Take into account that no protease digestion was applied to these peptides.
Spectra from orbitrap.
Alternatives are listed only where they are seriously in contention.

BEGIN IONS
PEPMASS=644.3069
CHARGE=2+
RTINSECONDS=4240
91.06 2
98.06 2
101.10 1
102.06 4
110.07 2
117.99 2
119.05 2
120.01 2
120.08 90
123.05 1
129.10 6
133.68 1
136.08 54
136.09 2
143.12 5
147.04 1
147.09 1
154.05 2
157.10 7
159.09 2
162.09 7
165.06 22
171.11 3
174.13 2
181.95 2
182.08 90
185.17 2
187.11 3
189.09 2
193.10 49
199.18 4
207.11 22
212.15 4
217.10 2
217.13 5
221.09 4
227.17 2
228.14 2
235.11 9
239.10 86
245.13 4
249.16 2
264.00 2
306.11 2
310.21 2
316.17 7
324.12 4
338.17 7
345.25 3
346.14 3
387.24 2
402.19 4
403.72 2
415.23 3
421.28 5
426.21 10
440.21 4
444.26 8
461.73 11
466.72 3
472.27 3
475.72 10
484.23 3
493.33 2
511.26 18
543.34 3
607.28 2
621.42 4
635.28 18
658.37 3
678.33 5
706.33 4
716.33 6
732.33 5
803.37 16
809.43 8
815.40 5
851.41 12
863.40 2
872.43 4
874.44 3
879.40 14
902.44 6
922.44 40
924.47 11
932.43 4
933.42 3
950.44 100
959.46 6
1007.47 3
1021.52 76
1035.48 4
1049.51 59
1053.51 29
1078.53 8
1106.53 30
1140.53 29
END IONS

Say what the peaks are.
  182.08 y1
  239.10 y2
  338.17 y3
  809.43 y7
  924.47 y8
  1053.51 y9
  1140.53 y10
  235.11 b2
  635.28 b5
  732.33 b6
  879.40 b7
  440.21 b7(2+)
  950.44 b8
  475.72 b8(2+)
  1049.51 b9
  1106.53 b10
  221.09 y2-H2O
  1035.48 y9-H2O
  217.10 b2-H2O
  346.14 b3-H2O
  932.43 b8-H2O
  933.42 b8-NH3
  466.72 b8-H2O(2+)
  207.11 a2
  851.41 a7
  922.44 a8
  1021.52 a9
  1078.53 a10
  129.10 int. VG-CO
  143.12 int. AV-CO
  157.10 int. VG
  171.11 int. AV
  217.13 int. PF-CO
  228.14 int. AVG
  245.13 int. PF
  316.17 int. PFA
  415.23 int. PFAV
  472.27 int. RPFA
  102.06 imm E
  120.08 imm F
  136.08 imm Y

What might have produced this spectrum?
1. FSEDRPFAVGY (confidence 99%)

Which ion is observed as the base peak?
That peak, m/z 950.44, is b8: the first 8 residues (FSEDRPFA), charge 1+.